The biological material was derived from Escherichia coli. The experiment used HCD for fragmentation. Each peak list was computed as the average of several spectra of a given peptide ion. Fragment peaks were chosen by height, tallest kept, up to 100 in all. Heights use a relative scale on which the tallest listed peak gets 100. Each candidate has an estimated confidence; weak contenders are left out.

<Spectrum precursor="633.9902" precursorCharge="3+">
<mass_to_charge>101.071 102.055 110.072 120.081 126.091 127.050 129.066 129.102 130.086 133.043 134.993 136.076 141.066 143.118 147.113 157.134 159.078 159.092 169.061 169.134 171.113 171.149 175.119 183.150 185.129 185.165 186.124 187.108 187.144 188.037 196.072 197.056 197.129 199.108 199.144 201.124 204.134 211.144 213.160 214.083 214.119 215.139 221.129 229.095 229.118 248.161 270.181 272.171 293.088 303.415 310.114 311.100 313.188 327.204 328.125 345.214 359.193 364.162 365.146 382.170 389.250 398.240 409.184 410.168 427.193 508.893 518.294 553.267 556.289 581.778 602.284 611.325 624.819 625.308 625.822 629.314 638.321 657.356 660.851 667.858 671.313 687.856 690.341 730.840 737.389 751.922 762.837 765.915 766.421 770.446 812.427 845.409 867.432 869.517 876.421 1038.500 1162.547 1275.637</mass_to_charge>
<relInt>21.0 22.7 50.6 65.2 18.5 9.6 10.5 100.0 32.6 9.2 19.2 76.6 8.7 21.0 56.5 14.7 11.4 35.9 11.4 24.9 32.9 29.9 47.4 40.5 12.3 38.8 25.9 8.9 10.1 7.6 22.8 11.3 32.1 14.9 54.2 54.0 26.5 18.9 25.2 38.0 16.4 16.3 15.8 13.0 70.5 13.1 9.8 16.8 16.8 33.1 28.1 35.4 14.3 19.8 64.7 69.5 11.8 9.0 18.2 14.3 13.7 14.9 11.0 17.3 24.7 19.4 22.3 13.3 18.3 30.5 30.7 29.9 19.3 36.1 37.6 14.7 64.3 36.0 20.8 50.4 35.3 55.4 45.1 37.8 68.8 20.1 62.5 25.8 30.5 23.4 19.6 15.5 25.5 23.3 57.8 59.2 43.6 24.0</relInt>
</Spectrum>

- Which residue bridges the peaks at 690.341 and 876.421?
  Taking the difference yields 186.080, in agreement with tryptophan (W), residue mass 186.079.

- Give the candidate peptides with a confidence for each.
  (+42.01)-GNNVVVLGTQWGDEGKGK (very strong, 99%)

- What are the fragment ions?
  147.113 y1; 204.134 y2; 389.250 y4; 518.294 y5; 690.341 y7; 876.421 y8; 553.267 y10^2; 1162.547 y11; 581.778 y11^2; 1275.637 y12; 638.321 y12^2; 687.856 y13^2; 737.389 y14^2; 214.083 b2; 328.125 b3; 427.193 b4; 129.102 y1-H2O; 130.086 y1-NH3; 186.124 y2-H2O; 187.108 y2-NH3; 629.314 y12-H2O^2; 196.072 b2-H2O; 197.056 b2-NH3; 310.114 b3-H2O; 311.100 b3-NH3; 409.184 b4-H2O; 410.168 b4-NH3; 270.181 internal-VLG; 313.188 internal-NVV; 101.071 immonium Q; 102.055 immonium E; 159.092 immonium W

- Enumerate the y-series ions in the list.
  y1, y2, y4, y5, y7, y8, y10, y11, y12, y13 and y14.

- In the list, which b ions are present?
  b2, b3 and b4.

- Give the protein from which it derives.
  Adenylosuccinate synthetase (purA, P0A7D4), residues 2 to 19.